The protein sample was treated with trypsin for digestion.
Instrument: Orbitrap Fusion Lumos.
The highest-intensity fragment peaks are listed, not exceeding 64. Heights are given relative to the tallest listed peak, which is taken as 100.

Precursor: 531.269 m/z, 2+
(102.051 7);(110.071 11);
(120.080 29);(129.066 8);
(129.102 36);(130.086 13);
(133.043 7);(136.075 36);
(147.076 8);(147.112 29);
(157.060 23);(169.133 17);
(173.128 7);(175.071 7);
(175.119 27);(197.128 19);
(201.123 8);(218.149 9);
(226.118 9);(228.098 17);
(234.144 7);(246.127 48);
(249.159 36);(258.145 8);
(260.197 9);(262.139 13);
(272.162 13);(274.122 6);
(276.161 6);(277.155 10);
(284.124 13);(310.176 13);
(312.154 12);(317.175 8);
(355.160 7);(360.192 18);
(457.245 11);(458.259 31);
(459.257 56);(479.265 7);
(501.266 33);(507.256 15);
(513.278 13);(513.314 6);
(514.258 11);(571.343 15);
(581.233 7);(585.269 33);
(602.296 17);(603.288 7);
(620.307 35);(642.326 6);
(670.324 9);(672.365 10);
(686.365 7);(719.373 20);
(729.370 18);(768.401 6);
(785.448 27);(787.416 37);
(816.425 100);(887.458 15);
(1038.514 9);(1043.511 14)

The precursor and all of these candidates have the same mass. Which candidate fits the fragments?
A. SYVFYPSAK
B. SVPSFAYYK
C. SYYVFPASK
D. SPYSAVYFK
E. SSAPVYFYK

The answer is E, SSAPVYFYK. b and y ions that find a matching peak: 2 for A, 2 for B, 2 for C, 2 for D and 9 for E.

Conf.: 99%
Assignments: {"147.112": "y1", "310.176": "y2", "457.245": "y3", "620.307": "y4", "719.373": "y5", "360.192": "y5++", "816.425": "y6", "887.458": "y7", "175.071": "b2", "129.102": "y1-H2O", "130.086": "y1-NH3", "602.296": "y4-H2O", "157.060": "b2-H2O", "228.098": "b3-H2O", "147.076": "a2", "507.256": "PVYF internal", "670.324": "PVYFY internal", "120.080": "imm(F)", "136.075": "imm(Y)"}